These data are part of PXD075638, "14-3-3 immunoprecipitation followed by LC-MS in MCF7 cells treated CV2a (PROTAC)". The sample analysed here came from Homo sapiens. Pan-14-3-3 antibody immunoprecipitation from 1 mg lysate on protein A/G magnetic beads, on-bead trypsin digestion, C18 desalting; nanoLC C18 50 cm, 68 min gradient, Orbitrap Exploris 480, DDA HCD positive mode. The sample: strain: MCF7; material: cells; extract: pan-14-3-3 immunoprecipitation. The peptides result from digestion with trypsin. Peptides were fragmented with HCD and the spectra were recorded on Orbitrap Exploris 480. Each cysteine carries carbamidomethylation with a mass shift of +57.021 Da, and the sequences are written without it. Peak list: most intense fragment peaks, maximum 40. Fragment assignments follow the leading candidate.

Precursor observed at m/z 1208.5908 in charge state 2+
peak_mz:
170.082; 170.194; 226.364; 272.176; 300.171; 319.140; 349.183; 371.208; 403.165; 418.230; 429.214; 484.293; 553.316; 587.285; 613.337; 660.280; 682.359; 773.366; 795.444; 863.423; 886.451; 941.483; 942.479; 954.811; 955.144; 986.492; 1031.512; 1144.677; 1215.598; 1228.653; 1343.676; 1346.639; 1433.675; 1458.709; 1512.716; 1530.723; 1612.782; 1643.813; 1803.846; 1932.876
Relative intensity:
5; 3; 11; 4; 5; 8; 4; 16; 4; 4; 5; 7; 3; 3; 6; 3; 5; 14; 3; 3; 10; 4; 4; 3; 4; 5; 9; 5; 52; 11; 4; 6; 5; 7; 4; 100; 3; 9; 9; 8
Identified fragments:
- 272.176: internal IW-CO
- 300.171: internal IW
- 349.183: y3
- 371.208: b3
- 403.165: internal IEC
- 429.214: internal WIE
- 484.293: b4
- 613.337: b5
- 773.366: b6
- 863.423: y8
- 886.451: b7
- 1031.512: y10
- 1215.598: y12
- 1346.639: y13
- 1433.675: y14
- 1512.716: y15-H2O
- 1530.723: y15
- 1643.813: y16
- 1803.846: y17
- 1932.876: y18
Ranking:
#1 AIWIECLPSMPSPAGSQELSSR (prob. 99%)
Precursor error: +4.5 ppm
Intensity explained: 74%
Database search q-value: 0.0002
From protein: Zinc finger protein 185 (ZNF185, O15231)
Order not shown by the fragments: A1-W3, P11-S12, P13-A14, G15-L19, S20-R22